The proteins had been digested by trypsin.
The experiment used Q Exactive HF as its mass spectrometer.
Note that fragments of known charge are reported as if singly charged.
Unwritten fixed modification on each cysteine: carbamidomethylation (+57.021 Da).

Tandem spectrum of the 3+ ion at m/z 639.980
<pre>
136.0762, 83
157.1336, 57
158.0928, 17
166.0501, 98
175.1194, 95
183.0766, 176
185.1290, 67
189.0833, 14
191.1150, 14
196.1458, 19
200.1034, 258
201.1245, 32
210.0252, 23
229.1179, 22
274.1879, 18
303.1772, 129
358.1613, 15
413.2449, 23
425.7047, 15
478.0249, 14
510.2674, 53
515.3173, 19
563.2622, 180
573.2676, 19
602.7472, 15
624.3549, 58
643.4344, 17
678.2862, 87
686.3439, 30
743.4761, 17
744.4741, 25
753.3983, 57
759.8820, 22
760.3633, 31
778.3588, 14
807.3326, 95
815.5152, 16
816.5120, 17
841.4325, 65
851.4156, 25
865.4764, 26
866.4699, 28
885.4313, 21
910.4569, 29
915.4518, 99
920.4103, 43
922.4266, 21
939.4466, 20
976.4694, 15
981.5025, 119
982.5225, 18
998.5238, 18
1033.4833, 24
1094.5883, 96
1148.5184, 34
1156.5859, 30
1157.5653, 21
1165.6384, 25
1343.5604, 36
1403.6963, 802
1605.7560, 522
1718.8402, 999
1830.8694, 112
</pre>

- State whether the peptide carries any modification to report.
  None.

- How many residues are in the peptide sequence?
  Number of residues: 16.

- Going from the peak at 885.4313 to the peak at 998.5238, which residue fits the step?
  Here the gap is 113.0925, a match for leucine or isoleucine (L/I) with its residue mass of 113.0841.

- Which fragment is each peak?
  y1+ 175.1194, y2+ 303.1772, y4+ 563.2622, y5+ 678.2862, y6+ 807.3326, y7+ 920.4103, y8+ 1033.4833, y9+ 1148.5184, y11+ 1403.6963, y13+ 1605.7560, y14+ 1718.8402, b2+ 200.1034, b8+ 885.4313, b9+ 998.5238, y1-NH3+ 158.0928, y14-NH3++ 851.4156, y15-NH3++ 915.4518, b2-NH3+ 183.0766, b7-NH3+ 753.3983, b9-NH3+ 981.5025, b10-NH3+ 1094.5883, IS internal 201.1245, DI internal 229.1179, IED internal 358.1613

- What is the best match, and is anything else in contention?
  AQISDVRDIIEDMEQR (confidence 0.99)

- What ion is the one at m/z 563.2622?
  What appears at m/z 563.2622 is y4+, namely the last 4 residues (MEQR), charge 1+.

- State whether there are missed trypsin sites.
  1 left uncut: after R7.